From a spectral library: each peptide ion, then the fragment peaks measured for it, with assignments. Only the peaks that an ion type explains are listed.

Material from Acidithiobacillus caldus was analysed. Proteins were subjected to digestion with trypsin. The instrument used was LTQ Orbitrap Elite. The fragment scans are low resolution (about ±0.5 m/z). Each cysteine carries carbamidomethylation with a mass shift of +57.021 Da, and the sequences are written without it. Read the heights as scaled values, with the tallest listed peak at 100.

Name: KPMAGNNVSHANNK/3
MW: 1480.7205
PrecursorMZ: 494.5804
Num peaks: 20
209.04 3 b2-NH3
292.11 8 y5++
335.64 7 y6++
375.19 5 y3
406.69 5 b8++
446.22 13 y4
451.89 23 y13+++
488.54 35 parent-H2O+++
563.29 12 y11++
583.29 19 y5
584.24 5 y5 isotope
670.34 60 y6
671.32 19 y6 isotope
677.31 100 y13++
713.34 20 b7
769.39 2 y7
812.39 4 b8
813.39 2 b8 isotope
899.47 2 b9
900.40 2 b9 isotope
ID confidence: very high, 99%

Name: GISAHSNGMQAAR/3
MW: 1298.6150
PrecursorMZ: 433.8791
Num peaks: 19
143.03 9 a2
171.09 9 b2
175.07 3 y1
223.09 4 y4++
229.09 10 y2-NH3
246.14 3 y2
258.14 2 b3
288.63 3 y5++
300.15 4 y3-NH3
317.19 13 y3 or y6++
419.21 13 b9-H2O++
445.28 35 y4
483.24 5 b10-H2O++
492.24 7 b10++
535.28 58 b6-H2O
565.27 100 y11++
633.34 2 y6
724.39 2 b8
855.47 1 b9
ID confidence: very high, 99%